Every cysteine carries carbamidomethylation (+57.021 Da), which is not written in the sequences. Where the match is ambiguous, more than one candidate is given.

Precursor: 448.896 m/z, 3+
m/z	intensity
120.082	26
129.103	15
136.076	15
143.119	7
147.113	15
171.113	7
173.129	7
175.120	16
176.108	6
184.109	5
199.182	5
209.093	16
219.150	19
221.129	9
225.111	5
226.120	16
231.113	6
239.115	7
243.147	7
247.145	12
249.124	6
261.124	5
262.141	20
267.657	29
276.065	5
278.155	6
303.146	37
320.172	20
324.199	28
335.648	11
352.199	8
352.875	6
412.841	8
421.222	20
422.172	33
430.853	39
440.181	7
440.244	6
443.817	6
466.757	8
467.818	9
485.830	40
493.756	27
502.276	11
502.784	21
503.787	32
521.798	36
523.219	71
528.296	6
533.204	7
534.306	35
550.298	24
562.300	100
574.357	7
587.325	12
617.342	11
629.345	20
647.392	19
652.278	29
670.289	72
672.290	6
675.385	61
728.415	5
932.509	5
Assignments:
147.113,y1 +K
262.141,y2 +D
422.172,y3 +C
523.219,y4 +T
670.289,y5 +F
335.648,y5++
320.172,b2 +YR
225.111,b3++ +E
562.300,b4 +L
675.385,b5 +L
129.103,y1-H2O
652.278,y5-H2O
303.146,b2-NH3
421.222,a3
534.306,a4
647.392,a5
221.129,internal FT-CO
231.113,internal FT-H2O
249.124,internal FT
276.065,internal CD
120.082,F immonium
136.076,Y immonium
Candidate peptides:
1. YRELLFTCDK	0.99
PTMs: only the fixed ones | Theoretical neutral mass: 1343.6544 Da | Intensity explained: 53% | Cleavages seen: 8 of 9 | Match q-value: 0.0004 | Neutral mass: 1343.666 Da

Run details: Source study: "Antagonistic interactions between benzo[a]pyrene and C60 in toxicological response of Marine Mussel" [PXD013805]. The sample was sourced from Mytilus galloprovincialis. The sample: material: digestive gland. The digest was prepared with trypsin. Instrument of acquisition: LTQ Orbitrap Velos.